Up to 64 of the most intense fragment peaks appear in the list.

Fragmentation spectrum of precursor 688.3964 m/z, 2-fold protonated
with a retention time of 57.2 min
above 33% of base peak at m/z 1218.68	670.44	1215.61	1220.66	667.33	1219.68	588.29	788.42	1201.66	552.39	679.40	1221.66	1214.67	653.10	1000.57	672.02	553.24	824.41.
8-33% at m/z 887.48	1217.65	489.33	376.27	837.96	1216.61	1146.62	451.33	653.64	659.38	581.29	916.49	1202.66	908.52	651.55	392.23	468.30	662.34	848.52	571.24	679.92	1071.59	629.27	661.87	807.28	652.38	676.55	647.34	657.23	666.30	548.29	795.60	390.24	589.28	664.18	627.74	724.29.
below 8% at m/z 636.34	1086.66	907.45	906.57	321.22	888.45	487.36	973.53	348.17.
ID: (tmtpro)-AIVAEQGLDR
Posterior probability: 0.99
Close rivals: none
Molecular formula: C53[13C]7H103N15[15N]2O19
Intensity explained: 27%
Bonds covered: 9 of 9
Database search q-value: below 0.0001
Protein match: Uncharacterized protein (KY5_4650c, A0A291QDM6)
Taxon: Streptomyces formicae
Order taken from the database: none
Marked peaks: a1 (348.17), b1 (376.27), b2 (489.33), y5-17 (571.24), y5 (588.29), y5 M+1 (589.28), b4 (659.38), prec-18^2 (679.40), y7 (788.42), y8 (887.48), y8 M+1 (888.45), b6 (916.49), b7 (973.53), y9 (1000.57), b8 (1086.66), b9 (1201.66), b9 M+1 (1202.66)

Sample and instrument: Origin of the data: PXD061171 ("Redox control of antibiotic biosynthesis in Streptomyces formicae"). The sample under study is from Streptomyces formicae. The protein sample was treated with trypsin for digestion. Mass spectrometer: Orbitrap Eclipse. Fragmentation method: CID. The fragment scans are low resolution (about ±0.5 m/z).